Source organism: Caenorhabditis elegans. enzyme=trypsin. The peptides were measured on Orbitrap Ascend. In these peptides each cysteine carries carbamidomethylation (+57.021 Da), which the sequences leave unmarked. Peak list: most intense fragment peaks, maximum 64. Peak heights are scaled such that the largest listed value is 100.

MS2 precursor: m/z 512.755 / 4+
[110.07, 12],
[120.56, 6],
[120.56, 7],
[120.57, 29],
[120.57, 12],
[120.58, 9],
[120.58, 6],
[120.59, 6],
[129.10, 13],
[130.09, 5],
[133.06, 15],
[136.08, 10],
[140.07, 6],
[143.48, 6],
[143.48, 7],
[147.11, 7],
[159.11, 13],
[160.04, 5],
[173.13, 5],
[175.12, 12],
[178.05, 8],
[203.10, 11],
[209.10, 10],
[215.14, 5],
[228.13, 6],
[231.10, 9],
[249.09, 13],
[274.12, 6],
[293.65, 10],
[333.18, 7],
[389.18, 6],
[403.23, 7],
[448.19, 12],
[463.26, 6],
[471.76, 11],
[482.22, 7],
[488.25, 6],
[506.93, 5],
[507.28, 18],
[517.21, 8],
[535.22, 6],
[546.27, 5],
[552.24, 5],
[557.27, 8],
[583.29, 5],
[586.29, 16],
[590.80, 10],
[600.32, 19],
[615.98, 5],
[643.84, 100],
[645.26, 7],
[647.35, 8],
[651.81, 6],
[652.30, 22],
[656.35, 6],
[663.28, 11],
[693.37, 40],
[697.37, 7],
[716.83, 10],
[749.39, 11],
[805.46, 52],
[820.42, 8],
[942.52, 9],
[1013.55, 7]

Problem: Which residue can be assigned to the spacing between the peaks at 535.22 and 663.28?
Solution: Observed difference: 128.06. Matching residue: glutamine (Q). Residue mass: 128.06.

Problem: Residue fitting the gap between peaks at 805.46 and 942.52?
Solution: It works out to 137.06, which fits histidine (H) (residue mass 137.06).

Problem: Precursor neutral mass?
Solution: The calculation (m/z − 1.00728) × 4 returns 2046.991 Da.

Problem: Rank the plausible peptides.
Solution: M(ox)TAQSQVSWAHPEYIKR
Conf.: 99%

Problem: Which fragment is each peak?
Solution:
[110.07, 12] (immonium H),
[120.56, 6] (?),
[120.56, 7] (?),
[120.57, 29] (?),
[120.57, 12] (?),
[120.58, 9] (?),
[120.58, 6] (?),
[120.59, 6] (?),
[129.10, 13] (?),
[130.09, 5] (?),
[133.06, 15] (?),
[136.08, 10] (immonium Y),
[140.07, 6] (?),
[143.48, 6] (?),
[143.48, 7] (?),
[147.11, 7] (?),
[159.11, 13] (?),
[160.04, 5] (?),
[173.13, 5] (?),
[175.12, 12] (y1),
[178.05, 8] (?),
[203.10, 11] (?),
[209.10, 10] (AH internal),
[215.14, 5] (?),
[228.13, 6] (QV internal),
[231.10, 9] (?),
[249.09, 13] (b2),
[274.12, 6] (SW internal),
[293.65, 10] (?),
[333.18, 7] (?),
[389.18, 6] (?),
[403.23, 7] (y6^2),
[448.19, 12] (b4),
[463.26, 6] (?),
[471.76, 11] (y7^2),
[482.22, 7] (SWAH internal),
[488.25, 6] (?),
[506.93, 5] (?),
[507.28, 18] (y8^2),
[517.21, 8] (b5-18),
[535.22, 6] (b5),
[546.27, 5] (?),
[552.24, 5] (?),
[557.27, 8] (?),
[583.29, 5] (?),
[586.29, 16] (?),
[590.80, 10] (?),
[600.32, 19] (y9^2),
[615.98, 5] (?),
[643.84, 100] (y10^2),
[645.26, 7] (b6-18),
[647.35, 8] (?),
[651.81, 6] (?),
[652.30, 22] (?),
[656.35, 6] (?),
[663.28, 11] (b6),
[693.37, 40] (y11^2),
[697.37, 7] (?),
[716.83, 10] (?),
[749.39, 11] (?),
[805.46, 52] (y6),
[820.42, 8] (?),
[942.52, 9] (y7),
[1013.55, 7] (y8)

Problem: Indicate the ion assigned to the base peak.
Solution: The ion at m/z 643.84 is y10^2, corresponding to the last 10 residues (SWAHPEYIKR), charge 2+.

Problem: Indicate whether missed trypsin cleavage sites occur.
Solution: The missed-cleavage count is 1, with no cut after K16.

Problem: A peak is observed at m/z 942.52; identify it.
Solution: The peak at m/z 942.52 comes from y7, that is, the last 7 residues (HPEYIKR), charge 1+.